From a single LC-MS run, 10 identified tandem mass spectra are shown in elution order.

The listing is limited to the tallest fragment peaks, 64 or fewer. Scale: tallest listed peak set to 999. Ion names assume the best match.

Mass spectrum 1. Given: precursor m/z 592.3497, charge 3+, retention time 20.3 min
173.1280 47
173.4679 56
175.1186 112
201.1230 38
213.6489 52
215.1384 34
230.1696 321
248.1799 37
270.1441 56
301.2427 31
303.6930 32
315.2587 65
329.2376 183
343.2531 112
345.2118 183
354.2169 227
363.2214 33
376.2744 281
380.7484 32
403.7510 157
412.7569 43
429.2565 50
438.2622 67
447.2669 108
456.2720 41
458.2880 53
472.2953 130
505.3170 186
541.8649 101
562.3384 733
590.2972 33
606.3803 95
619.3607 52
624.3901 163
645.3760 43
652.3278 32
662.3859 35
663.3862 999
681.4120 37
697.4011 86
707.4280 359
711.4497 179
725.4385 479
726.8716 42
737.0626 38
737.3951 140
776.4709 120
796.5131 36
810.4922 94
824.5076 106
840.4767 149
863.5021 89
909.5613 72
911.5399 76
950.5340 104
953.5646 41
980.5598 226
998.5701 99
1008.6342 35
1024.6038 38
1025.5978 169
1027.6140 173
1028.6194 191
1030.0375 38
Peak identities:
y1 376.2744
y2 505.3170
y3 562.3384
y4 663.3862
y5 776.4709
y6 863.5021
y7 950.5340
b1 329.2376
b4 624.3901
b5 725.4385
b6 824.5076
b7 911.5399
b8 998.5701
y4-18 645.3760
b4-18 606.3803
b5-18 707.4280
b8-18 980.5598
a1 301.2427
a6 796.5131
internal-TV-28 173.1280
internal-TV 201.1230
internal-IT 215.1384
cleaved tag 230.1696
Putative IDs:
- (+229.16)-VPPTTVSSITGEK(+229.16) via the M+1 peak (0.99)
Modified residues: a TMT 6/10/11-plex tag on the N-terminus and a TMT 6/10/11-plex tag on K13
Elemental formula: C73[13C]8H138N16[15N]2O25
Explained intensity: 59%

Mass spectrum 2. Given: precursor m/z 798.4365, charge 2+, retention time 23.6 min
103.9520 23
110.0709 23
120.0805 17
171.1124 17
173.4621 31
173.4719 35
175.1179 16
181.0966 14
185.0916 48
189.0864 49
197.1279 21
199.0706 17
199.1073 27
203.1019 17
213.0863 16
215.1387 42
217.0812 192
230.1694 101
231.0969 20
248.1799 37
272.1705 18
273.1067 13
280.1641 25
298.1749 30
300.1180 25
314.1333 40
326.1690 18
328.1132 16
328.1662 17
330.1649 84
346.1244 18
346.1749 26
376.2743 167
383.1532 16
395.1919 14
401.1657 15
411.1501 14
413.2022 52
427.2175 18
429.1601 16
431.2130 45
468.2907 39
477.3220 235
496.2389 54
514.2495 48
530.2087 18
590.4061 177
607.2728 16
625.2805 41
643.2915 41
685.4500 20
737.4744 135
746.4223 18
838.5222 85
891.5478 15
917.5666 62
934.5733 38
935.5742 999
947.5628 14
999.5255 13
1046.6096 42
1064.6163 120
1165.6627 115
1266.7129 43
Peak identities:
y1 376.2743
y2 477.3220
y3 590.4061
y4 737.4744
y5 838.5222
y6 935.5742
y6^2 468.2907
y7 1064.6163
y8 1165.6627
y9 1266.7129
b2 217.0812
b3 330.1649
b4 431.2130
y6-18 917.5666
y7-18 1046.6096
b2-18 199.0706
b4-18 413.2022
b5-18 514.2495
b6-18 643.2915
a2 189.0864
internal-PT-28 171.1124
internal-PT-18 181.0966
internal-TT-18 185.0916
internal-LT-18 197.1279
internal-PT 199.1073
internal-TT 203.1019
internal-TE-18 213.0863
internal-LT 215.1387
internal-TE 231.0969
internal-PTF-18 328.1662
internal-PTF 346.1749
imm. F 120.0805
cleaved tag 230.1694
Putative IDs:
- SELTTEPTFLTK(+229.16) (0.99)
Modified residues: a TMT 6/10/11-plex tag on K12
Elemental formula: C69[13C]4H119N14[15N]O24
Precursor error: -4.5 ppm
Explained intensity: 82%

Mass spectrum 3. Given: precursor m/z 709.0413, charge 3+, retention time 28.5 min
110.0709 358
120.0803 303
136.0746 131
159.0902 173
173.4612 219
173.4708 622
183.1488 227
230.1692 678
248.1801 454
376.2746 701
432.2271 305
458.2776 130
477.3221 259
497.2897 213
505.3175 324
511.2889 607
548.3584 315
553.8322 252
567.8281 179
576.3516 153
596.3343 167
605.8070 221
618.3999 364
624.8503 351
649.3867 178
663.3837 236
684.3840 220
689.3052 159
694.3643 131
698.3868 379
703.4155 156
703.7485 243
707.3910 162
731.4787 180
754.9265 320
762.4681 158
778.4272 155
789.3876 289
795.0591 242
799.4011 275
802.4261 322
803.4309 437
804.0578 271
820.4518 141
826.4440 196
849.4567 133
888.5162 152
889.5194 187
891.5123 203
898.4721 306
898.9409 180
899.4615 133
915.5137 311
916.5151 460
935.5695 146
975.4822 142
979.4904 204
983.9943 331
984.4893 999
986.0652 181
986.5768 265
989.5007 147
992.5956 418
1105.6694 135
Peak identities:
y1 376.2746
y2 477.3221
y3 548.3584
y4 663.3837
y9^2 605.8070
y14^2 898.9409
b2 458.2776
b5 802.4261
b6 915.5137
imm. W 159.0902
cleaved tag 230.1692
Putative IDs:
- (+229.16)-VEWTGIPIGEEDATK(+229.16) with a sodium ion in place of a proton (+21.982 Da) (unlocalised) (0.90)

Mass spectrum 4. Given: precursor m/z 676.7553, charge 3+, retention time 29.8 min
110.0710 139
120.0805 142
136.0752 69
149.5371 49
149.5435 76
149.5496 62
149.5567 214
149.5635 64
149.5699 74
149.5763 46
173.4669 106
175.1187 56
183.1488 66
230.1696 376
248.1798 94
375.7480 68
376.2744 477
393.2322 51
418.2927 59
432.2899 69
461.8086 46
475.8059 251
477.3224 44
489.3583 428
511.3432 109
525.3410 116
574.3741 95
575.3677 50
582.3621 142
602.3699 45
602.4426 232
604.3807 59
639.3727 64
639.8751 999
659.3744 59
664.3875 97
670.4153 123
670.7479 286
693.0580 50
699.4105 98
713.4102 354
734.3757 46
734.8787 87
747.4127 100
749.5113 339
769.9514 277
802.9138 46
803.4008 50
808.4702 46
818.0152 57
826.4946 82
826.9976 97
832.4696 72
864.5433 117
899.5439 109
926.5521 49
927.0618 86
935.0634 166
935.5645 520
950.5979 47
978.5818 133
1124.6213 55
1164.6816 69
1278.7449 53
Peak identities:
y1 376.2744
y2 489.3583
y3 602.4426
y4 749.5113
y5 864.5433
y6 978.5818
y8 1164.6816
y10^2 818.0152
b1 393.2322
b2^2 375.7480
b3^2 432.2899
b4 950.5979
b4^2 475.8059
b5^2 525.3410
b6^2 582.3621
b7 1278.7449
b7^2 639.8751
b8^2 713.4102
b9^2 769.9514
b10^2 826.4946
precursor-18^3 670.4153
precursor-17^3 670.7479
imm. F 120.0805
imm. Y 136.0752
cleaved tag 230.1696
b10^2 iso1 826.9976
Putative IDs:
- (+229.16)-YK(+229.16)LSVNDFLIK(+229.16) via the M+1 peak (0.99)
Modified residues: a TMT 6/10/11-plex tag on the N-terminus, a TMT 6/10/11-plex tag on K2 and a TMT 6/10/11-plex tag on K11
Elemental formula: C88[13C]12H162N17[15N]3O23
Explained intensity: 62%

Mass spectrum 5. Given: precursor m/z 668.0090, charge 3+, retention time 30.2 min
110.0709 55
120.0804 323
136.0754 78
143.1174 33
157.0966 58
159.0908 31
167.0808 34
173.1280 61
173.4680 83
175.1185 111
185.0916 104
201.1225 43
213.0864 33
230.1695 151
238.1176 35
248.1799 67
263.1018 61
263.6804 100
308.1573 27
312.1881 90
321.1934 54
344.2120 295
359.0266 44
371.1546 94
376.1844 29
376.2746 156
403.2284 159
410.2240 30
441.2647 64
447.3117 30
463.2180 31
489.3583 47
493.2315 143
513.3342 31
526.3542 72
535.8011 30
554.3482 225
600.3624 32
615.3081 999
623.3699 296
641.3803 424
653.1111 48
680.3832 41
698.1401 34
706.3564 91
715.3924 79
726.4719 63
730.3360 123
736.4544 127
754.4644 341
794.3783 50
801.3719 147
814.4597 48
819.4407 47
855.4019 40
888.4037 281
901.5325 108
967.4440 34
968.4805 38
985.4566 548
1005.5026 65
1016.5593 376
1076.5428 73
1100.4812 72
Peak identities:
y1 175.1185
y3 403.2284
y5 615.3081
y5^2 308.1573
y6 730.3360
y7 801.3719
y8 888.4037
y9 985.4566
y9^2 493.2315
y10 1100.4812
b1 344.2120
b2 441.2647
b3 554.3482
b4 641.3803
b5 754.4644
b6 901.5325
b7 1016.5593
y9-18 967.4440
b4-18 623.3699
b5-18 736.4544
a3 526.3542
a5 726.4719
internal-PS-28 157.0966
internal-PS-18 167.0808
internal-IS-28 173.1280
internal-PS 185.0916
internal-IS 201.1225
internal-DP 213.0864
internal-FD 263.1018
internal-DPSA 371.1546
internal-LFD 376.1844
internal-SLFD 463.2180
imm. F 120.0804
cleaved tag 230.1695
Putative IDs:
- (+229.16)-NPISLFDPSADPDVER via the M+1 peak (0.99)
Modified residues: a TMT 6/10/11-plex tag on the N-terminus
Elemental formula: C85[13C]4H138N21[15N]O30
Explained intensity: 78%

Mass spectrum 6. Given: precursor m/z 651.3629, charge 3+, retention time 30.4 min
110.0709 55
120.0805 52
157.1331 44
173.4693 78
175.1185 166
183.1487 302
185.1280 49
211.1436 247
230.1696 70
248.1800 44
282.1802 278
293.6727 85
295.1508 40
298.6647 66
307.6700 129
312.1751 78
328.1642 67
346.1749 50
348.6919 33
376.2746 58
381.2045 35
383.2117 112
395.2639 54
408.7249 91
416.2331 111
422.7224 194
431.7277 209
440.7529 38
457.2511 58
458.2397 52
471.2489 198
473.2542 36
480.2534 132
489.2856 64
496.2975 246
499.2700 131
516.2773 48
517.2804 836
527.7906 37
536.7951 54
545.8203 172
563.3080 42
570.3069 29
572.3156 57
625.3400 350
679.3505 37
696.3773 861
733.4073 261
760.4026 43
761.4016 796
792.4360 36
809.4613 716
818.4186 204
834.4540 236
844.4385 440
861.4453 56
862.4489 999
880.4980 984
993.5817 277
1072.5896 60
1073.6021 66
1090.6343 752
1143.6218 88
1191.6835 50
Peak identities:
y1 175.1185
y2 312.1751
y3 383.2117
y4 496.2975
y5 625.3400
y6 696.3773
y6^2 348.6919
y7 809.4613
y8 880.4980
y8^2 440.7529
y9 993.5817
y10 1090.6343
y10^2 545.8203
y11 1191.6835
b2 416.2331
b3 517.2804
b5 761.4016
b6 862.4489
b8 1072.5896
b9 1143.6218
y2-17 295.1508
y6-17 679.3505
y7-17 792.4360
y10-17 1073.6021
b3-18 499.2700
b6-18 844.4385
a3 489.2856
a5 733.4073
a6 834.4540
internal-LA-28 157.1331
internal-PL-28 183.1487
internal-LA 185.1280
internal-PL 211.1436
internal-PLA 282.1802
internal-TPF-18 328.1642
internal-TPF 346.1749
internal-PLAL 395.2639
imm. H 110.0709
imm. F 120.0805
cleaved tag 230.1696
Putative IDs:
- (+229.16)-GETPFTPLALAELAHR (0.99)
Modified residues: a TMT 6/10/11-plex tag on the N-terminus
Elemental formula: C86[13C]4H143N22[15N]O25
Precursor error: -3.1 ppm
Explained intensity: 84%

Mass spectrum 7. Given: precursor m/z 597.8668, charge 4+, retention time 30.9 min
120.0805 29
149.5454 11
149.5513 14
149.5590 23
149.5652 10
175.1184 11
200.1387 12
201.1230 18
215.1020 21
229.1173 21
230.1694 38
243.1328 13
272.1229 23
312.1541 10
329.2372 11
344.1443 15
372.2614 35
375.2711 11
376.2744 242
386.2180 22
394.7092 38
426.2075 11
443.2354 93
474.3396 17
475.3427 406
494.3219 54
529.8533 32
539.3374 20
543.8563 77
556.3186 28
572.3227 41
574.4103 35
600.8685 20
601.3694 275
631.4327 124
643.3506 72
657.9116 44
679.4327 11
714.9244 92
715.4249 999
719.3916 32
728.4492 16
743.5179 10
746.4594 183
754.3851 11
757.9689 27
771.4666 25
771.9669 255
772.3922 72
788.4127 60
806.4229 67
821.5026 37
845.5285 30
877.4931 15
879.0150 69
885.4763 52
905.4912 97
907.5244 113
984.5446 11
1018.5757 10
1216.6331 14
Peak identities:
y1 376.2744
y2 475.3427
y3 574.4103
y4 631.4327
y5 746.4594
y6 845.5285
b1 329.2372
b3 743.5179
b3^2 372.2614
b5^2 494.3219
b6^2 543.8563
b7^2 601.3694
b8^2 657.9116
b9^2 715.4249
b10^2 771.9669
b11^2 821.5026
b12^2 879.0150
b13^2 907.5244
y5-18 728.4492
internal-DI-28 201.1230
internal-VD 215.1020
internal-DI 229.1173
internal-VDG 272.1229
internal-DID 344.1443
imm. F 120.0805
cleaved tag 230.1694
Putative IDs:
- (+229.16)-VGK(+229.16)PFVDIDIVDGVVK(+229.16) via the M+1 peak (0.99)
Modified residues: a TMT 6/10/11-plex tag on the N-terminus, a TMT 6/10/11-plex tag on K3 and a TMT 6/10/11-plex tag on K16
Elemental formula: C103[13C]12H190N21[15N]3O29
Explained intensity: 74%

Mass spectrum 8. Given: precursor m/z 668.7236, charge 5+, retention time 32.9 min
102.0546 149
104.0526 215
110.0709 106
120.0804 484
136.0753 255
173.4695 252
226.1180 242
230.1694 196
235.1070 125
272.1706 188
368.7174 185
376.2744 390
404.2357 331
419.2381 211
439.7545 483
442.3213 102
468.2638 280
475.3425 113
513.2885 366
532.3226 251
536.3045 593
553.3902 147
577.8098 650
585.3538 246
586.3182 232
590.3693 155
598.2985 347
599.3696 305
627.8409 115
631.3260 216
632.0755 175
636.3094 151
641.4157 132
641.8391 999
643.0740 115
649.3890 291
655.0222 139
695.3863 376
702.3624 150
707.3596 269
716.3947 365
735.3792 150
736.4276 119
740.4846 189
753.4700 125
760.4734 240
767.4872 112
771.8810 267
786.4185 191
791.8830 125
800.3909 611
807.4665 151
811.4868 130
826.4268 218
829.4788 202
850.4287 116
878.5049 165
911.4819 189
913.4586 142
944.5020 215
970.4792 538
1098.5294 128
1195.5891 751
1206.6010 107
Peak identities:
y2 272.1706
y3 419.2381
y4 532.3226
y5 695.3863
y6 826.4268
y7 913.4586
y8 970.4792
y9 1098.5294
y10 1195.5891
y10^2 598.2985
b4 599.3696
b5 736.4276
b5^2 368.7174
b6 807.4665
b6^2 404.2357
b7 878.5049
b7^2 439.7545
b8^2 513.2885
b9^2 577.8098
b10^2 641.8391
b11^2 707.3596
b12^2 771.8810
b13^2 800.3909
b13-17^2 791.8830
internal-PQ 226.1180
imm. E 102.0546
imm. M 104.0526
imm. H 110.0709
imm. F 120.0804
imm. Y 136.0753
cleaved tag 230.1694
Putative IDs:
- (+229.16)-ANALHAAFEQMEGVEC(+57.02)GVPQGSMYLFPR via the M+1 peak (0.99)
Modified residues: a TMT 6/10/11-plex tag on the N-terminus and carbamidomethylation on C16
Elemental formula: C144[13C]4H225N38[15N]O43S3
Explained intensity: 60%

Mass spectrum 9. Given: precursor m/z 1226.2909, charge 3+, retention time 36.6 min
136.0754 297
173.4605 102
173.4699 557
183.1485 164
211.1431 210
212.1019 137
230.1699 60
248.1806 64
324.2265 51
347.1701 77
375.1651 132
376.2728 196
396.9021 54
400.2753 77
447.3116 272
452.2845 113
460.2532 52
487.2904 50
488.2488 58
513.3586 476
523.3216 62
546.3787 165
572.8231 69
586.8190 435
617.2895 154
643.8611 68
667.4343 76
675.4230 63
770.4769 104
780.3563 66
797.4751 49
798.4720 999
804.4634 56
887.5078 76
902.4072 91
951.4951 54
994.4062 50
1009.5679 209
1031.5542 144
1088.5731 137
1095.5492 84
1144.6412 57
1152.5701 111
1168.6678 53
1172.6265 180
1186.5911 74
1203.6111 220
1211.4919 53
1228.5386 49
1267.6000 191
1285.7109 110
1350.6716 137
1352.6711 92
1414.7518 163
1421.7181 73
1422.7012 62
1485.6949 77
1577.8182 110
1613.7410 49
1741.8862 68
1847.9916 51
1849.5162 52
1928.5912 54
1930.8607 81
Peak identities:
y1 376.2728
y2 447.3116
y3 546.3787
y4 675.4230
y5 804.4634
y6 951.4951
y8 1095.5492
y9 1152.5701
y10 1267.6000
y12 1485.6949
b2 400.2753
b3 513.3586
b5 667.4343
b6 798.4720
b8 1009.5679
b9 1172.6265
b10 1285.7109
b11 1414.7518
b12 1577.8182
y8-64 1031.5542
y9-64 1088.5731
y11-64 1350.6716
a6 770.4769
a9 1144.6412
internal-LP-28 183.1485
internal-LP 211.1431
internal-PN 212.1019
internal-LLP 324.2265
internal-QAF 347.1701
internal-PNY 375.1651
internal-PLLQ 452.2845
internal-LQAF 460.2532
internal-YPLL 487.2904
internal-PNYL 488.2488
internal-PLLQA 523.3216
internal-PNYLE 617.2895
internal-PNYLEY 780.3563
imm. Y 136.0754
cleaved tag 230.1699
Putative IDs:
- (+229.16)-GLLPGMPNYLEYYPLLQAFN(+0.98)GGSM(+15.99)EEVAK(+229.16) (0.90)
Modified residues: a TMT 6/10/11-plex tag on the N-terminus, deamidation on N20, oxidation on M24 and a TMT 6/10/11-plex tag on K29
Elemental formula: C163[13C]8H260N34[15N]2O49S2
Precursor error: -2.8 ppm
Explained intensity: 69%

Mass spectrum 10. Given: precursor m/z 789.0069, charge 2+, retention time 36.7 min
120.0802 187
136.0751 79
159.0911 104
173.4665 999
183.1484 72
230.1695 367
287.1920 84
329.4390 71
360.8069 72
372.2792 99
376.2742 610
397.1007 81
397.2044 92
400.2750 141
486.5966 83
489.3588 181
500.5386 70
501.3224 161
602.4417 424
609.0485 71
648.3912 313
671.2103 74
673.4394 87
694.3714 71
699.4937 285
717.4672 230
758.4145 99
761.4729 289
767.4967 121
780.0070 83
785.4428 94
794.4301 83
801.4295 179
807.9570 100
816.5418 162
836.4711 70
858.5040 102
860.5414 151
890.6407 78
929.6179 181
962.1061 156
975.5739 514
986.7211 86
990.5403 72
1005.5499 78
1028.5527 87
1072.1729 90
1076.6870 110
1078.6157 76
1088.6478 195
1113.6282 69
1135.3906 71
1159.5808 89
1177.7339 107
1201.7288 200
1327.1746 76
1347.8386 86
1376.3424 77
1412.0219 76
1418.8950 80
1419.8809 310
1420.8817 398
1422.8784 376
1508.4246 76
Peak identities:
y1 376.2742
y2 489.3588
y3 602.4417
y4 717.4672
y5 816.5418
y6 929.6179
y7 1076.6870
y8 1177.7339
b1 287.1920
b2 400.2750
b3 501.3224
b4 648.3912
b5 761.4729
b6 860.5414
b7 975.5739
b8 1088.6478
b9 1201.7288
a2 372.2792
precursor-18^2 780.0070
imm. F 120.0802
cleaved tag 230.1695
Putative IDs:
- (+229.16)-GLTFLVDLIK(+229.16) (0.99)
Modified residues: a TMT 6/10/11-plex tag on the N-terminus and a TMT 6/10/11-plex tag on K10
Elemental formula: C70[13C]8H131N13[15N]2O18
Precursor error: -0.8 ppm
Explained intensity: 46%

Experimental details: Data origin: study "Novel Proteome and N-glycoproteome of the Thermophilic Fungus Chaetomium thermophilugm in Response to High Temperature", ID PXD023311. The biological source of the sample is Thermochaetoides thermophila. The sample: strain: CGMCC 3.17990; material: mycelium; medium: CCM medium; time: 3 days growth; temperature: 30, 50 and 55 °C mixed in one TMT set; fraction: 10. Enzymatic digestion was performed using trypsin. For these measurements the instrument was Q Exactive Plus and fragmentation was done by HCD.